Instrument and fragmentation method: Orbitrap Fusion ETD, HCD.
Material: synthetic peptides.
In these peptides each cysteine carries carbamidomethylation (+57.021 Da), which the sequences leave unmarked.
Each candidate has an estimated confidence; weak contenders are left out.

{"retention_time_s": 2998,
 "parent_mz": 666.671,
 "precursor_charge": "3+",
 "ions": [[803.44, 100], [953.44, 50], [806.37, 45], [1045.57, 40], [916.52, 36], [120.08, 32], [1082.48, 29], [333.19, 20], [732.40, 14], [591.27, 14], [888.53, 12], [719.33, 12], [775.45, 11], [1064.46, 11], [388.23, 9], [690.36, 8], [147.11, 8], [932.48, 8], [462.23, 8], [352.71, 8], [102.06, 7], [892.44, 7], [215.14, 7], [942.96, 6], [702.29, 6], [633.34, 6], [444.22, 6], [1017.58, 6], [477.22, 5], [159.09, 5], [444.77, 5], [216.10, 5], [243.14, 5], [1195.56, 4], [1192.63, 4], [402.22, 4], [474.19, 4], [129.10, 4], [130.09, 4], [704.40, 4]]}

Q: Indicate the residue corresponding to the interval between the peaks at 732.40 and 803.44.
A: The gap comes to 71.04. The residue that fits is alanine (A), residue mass 71.04.

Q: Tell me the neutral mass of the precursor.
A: M = (m/z − 1.00728) × 3 = 1996.991 Da.

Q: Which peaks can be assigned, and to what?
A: {"y1 +K": 147.11, "y2 +W": 333.19, "y3 +E": 462.23, "y4 +E": 591.27, "y5 +Q": 719.33, "y6 +S": 806.37, "y7 +F": 953.44, "y7^2": 477.22, "y8 +E": 1082.48, "y9 +I": 1195.56, "y14^2": 892.44, "y15^2 +T": 942.96, "b2 +LT": 215.14, "b5 +FRD": 633.34, "b6 +V": 732.40, "b7 +A": 803.44, "b7^2": 402.22, "b8 +I": 916.52, "b9 +E": 1045.57, "b10 +F": 1192.63, "y1-18": 129.10, "y1-17": 130.09, "y3-18": 444.22, "y8-18": 1064.46, "a6": 704.40, "a7": 775.45, "a8": 888.53, "a9": 1017.58, "int(SQ)": 216.10, "int(IE)": 243.14, "int(SQEE)": 474.19, "Imm-E": 102.06, "Imm-F": 120.08, "Imm-W": 159.09}

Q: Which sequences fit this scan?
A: LTFRDVAIEFSQEEWK [confident]

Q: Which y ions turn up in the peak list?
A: y1, y2, y3, y4, y5, y6, y7, y8, y9, y14 and y15.

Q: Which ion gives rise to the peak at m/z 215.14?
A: Peak at m/z 215.14, assigned b2: the first 2 residues (LT), charge 1+.